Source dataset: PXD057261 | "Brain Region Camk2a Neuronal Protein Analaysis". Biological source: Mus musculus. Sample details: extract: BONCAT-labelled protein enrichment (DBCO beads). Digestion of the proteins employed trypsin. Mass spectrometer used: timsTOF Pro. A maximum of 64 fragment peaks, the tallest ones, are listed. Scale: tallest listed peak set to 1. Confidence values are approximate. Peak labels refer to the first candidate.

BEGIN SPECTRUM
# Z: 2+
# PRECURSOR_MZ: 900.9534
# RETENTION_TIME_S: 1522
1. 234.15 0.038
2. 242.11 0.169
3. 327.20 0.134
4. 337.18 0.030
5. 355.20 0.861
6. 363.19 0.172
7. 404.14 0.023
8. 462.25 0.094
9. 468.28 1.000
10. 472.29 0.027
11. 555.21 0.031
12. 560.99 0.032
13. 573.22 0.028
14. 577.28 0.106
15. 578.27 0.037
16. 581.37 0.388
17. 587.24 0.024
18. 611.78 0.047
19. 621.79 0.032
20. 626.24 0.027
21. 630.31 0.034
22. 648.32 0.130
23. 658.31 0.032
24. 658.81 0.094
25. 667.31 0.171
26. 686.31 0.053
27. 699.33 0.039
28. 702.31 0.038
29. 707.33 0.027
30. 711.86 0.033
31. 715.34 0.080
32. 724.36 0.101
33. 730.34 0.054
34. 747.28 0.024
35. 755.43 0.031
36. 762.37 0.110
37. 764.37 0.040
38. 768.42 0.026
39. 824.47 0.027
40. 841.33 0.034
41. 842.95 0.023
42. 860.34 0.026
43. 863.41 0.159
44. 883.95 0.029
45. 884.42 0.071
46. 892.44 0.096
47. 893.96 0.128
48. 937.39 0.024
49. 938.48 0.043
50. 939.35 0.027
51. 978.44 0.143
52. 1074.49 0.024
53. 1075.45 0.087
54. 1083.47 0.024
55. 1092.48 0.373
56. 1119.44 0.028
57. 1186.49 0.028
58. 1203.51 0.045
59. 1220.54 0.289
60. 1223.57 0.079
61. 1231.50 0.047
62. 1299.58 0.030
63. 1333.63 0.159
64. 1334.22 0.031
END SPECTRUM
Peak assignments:
234.15  y2 +SK
363.19  y3 +E
462.25  y4 +V
577.28  y5 +D
648.32  y6 +A
762.37  y7 +N
863.41  y8 +T
978.44  y9 +D
1092.48  y10 +N
1220.54  y11 +Q
1333.63  y12 +L
667.31  y12(2+)
242.11  b3 +[Formyl]-AAA
355.20  b4 +L
468.28  b5 +L
581.37  b6 +L
630.31  y6-H2O
1075.45  y10-NH3
1203.51  y11-NH3
658.31  y12-H2O(2+)
658.81  y12-NH3(2+)
715.34  y13-NH3(2+)
337.18  b4-H2O
892.44  p-NH3(2+)
Sequences that fit:
1. [Formyl]-AAALLLQNDTNADVESK: strong
PTMs: formylation on the N-terminus; Calculated monoisotopic mass: 1799.8901 Da; Precursor mass error: +1.2 ppm; Backbone bonds with an ion: 13 of 16; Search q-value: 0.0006; From protein: Ankyrin-3 (Ank3, G5E8K5); Position in protein: 200-216; Taxon: Mus musculus; Neutral mass: 1799.892 Da